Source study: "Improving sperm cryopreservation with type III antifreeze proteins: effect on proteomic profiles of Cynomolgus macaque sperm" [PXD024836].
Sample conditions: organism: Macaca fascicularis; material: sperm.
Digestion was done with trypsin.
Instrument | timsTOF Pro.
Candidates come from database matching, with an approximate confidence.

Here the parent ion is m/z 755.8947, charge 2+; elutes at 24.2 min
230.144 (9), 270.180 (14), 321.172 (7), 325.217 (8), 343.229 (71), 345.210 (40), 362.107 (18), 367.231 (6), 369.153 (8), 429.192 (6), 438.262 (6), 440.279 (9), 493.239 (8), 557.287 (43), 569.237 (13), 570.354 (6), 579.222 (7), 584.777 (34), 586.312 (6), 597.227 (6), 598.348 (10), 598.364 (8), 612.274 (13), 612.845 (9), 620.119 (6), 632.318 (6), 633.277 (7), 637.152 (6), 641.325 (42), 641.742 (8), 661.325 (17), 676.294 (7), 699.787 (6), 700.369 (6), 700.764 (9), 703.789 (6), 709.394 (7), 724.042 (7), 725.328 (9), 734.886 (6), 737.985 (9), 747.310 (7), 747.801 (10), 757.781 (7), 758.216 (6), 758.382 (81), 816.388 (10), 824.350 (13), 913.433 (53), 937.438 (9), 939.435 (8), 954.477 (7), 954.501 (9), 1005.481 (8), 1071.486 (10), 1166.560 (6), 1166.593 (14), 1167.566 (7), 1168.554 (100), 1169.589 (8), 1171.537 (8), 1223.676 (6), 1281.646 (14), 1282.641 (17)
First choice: TKLPSAPC[Carbamidomethyl]VPDPTK 99%
Mods: carbamidomethylation on C8
Formula: C66H111N17O21S
Calculated monoisotopic mass: 1509.7861 Da
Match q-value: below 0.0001
Order taken from the database: T1-K2, S5-A6, C8-V9, P10-D11, T13-K14
Marked peaks:
1168.554	y11
343.229	b3
913.433	y8
557.287	y5
641.325	y12 2+
345.210	y3
584.777	y11 2+
1282.641	y12 isotope
1281.646	y12
1166.593	b11
612.274	PSAPC[Carbamidomethyl]V internal
569.237	PC[Carbamidomethyl]VPD internal
816.388	y7
1071.486	y10
230.144	b2
440.279	b4
954.501	b9
325.217	b3-H2O
598.364	b6
570.354	a6
632.318	b12 2+